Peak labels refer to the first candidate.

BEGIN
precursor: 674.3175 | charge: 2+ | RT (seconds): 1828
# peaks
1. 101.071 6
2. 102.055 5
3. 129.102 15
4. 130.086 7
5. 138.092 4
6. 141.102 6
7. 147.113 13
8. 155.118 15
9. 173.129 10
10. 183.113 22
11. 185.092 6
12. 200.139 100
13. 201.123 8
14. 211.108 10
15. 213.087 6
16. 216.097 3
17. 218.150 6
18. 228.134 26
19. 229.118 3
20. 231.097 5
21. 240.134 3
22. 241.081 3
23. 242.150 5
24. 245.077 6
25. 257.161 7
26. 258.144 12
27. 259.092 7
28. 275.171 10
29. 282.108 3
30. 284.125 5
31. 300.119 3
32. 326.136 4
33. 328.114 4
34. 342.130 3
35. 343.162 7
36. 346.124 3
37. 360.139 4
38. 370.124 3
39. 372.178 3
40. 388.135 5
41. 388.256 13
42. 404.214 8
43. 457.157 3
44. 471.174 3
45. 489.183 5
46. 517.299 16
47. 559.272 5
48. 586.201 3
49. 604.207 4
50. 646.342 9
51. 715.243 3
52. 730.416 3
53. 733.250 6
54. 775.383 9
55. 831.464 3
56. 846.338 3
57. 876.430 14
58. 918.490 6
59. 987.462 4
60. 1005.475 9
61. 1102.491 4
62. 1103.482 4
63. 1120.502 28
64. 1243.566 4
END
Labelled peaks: 147.113 (y1), 275.171 (y2), 388.256 (y3), 517.299 (y4), 646.342 (y5), 775.383 (y6), 876.430 (y7), 1005.475 (y8), 1120.502 (y9), 228.134 (b2), 343.162 (b3), 129.102 (y1-18), 130.086 (y1-17), 257.161 (y2-18), 258.144 (y2-17), 987.462 (y8-18), 1102.491 (y9-18), 1103.482 (y9-17), 211.108 (b2-17), 326.136 (b3-17), 200.139 (a2), 201.123 (internal-LD-28), 213.087 (internal-ET-18), 229.118 (internal-LD), 231.097 (internal-ET), 241.081 (internal-EE-18), 242.150 (internal-LQ), 245.077 (internal-DE), 259.092 (internal-EE), 328.114 (internal-DET-18), 342.130 (internal-ETE-18), 346.124 (internal-DET), 360.139 (internal-ETE), 370.124 (internal-EEE-18), 372.178 (internal-EEL), 388.135 (internal-EEE), 489.183 (internal-ETEE), 101.071 (imm. Q), 102.055 (imm. E)
Putative peptide: NLDETEEELQK (99%)
Modifications: none | Precursor mass error: +0.2 ppm | Matched intensity: 74% | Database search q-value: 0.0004 | Precursor neutral mass: 1346.620 Da | Order not fixed by the main ion series: N1-L2

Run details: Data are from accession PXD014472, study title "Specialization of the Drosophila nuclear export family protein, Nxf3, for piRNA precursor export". The biological material was derived from Drosophila melanogaster. Conditions of this sample: strain: w1118; material: ovary; genotype: wild type (control); time: 3-5 days old; treatment: Nxf3 immunoprecipitation; extract: anti-Nxf3 immunoprecipitate, on-bead trypsin digest. The digest was prepared with trypsin. Instrument and fragmentation method: Q Exactive HF, HCD.